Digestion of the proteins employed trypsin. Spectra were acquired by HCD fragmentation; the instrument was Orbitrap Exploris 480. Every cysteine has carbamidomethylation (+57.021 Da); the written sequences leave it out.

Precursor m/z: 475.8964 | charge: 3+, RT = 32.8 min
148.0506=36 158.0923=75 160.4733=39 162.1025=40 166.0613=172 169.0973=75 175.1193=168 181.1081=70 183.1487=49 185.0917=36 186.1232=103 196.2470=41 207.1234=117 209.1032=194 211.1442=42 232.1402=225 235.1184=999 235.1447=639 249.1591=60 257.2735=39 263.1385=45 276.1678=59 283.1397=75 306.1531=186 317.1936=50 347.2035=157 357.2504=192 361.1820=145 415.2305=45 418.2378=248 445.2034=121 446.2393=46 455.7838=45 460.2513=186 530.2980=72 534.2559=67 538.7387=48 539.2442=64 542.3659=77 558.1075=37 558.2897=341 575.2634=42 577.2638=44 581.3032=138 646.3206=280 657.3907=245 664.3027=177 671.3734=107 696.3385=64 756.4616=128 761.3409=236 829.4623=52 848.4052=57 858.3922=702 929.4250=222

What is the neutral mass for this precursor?
Result 1424.667 Da; calc: (m/z − 1.00728) × 3.

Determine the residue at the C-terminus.
Arginine (R)

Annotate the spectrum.
175.12 (y_1 +R) | 232.14 (y_2 +G) | 361.18 (y_3 +E) | 460.25 (y_4 +V) | 646.32 (y_6 +GE) | 761.34 (y_7 +D) | 858.39 (y_8 +P) | 929.43 (y_9 +A) | 263.14 (b_2 +YV) | 158.09 (y_1-NH3) | 235.14 (a_2) | 306.15 (int PHA)

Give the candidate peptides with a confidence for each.
1) YVPHAPDGEVEGR - 0.99

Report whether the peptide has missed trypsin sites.
Missed cleavages: none.